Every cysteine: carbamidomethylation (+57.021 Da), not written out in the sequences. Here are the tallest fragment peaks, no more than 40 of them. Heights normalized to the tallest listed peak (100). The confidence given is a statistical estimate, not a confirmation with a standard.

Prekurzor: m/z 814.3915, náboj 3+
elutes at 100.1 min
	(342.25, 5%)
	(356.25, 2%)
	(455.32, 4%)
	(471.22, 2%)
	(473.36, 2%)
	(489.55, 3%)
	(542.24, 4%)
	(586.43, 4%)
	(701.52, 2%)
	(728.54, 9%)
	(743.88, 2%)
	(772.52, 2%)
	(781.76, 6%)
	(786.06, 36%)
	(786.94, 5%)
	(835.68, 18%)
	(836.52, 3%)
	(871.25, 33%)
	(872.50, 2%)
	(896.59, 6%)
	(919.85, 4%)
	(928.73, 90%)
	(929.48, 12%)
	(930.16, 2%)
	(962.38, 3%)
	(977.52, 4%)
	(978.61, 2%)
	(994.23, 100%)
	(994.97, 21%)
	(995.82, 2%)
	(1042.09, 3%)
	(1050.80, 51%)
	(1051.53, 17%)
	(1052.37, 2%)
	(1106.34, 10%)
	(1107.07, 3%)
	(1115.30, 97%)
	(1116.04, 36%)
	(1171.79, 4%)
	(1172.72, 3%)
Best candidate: VLELMDAVDSYIDSPVREM[Oxidation]DK (80%) / VLELMDAVDSYIDSP[Oxidation]VREMDK (20%)
Positional isomers that this scan does not fully resolve.
Protein match: Elongation factor Tu (tuf, Q600B6) | Species: Mesomycoplasma hyopneumoniae
Fragment assignments for the first candidate:
b3	342.25
b4	455.32
b5	586.43
y12 2+	728.54
b7	772.52
y13 2+	786.06
y14 2+	835.68
y15 2+	871.25
y7-H2O	872.50
y16 2+	928.73
y8	977.52
y8 M+1	978.61
y17 2+	994.23
y18 2+	1050.80
y19-H2O 2+ or y19-NH3 2+	1106.34
y19 2+	1115.30
y20 2+	1171.79

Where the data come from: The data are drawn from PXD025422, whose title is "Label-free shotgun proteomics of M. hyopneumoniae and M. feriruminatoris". Species in the dataset: Mesomycoplasma hyopneumoniae 232 and Mycoplasma feriruminatoris. Proteins were cut into peptides with trypsin. Note that the data were acquired on LTQ Orbitrap Velos with CID fragmentation. The fragment scans are low resolution (about ±0.5 m/z).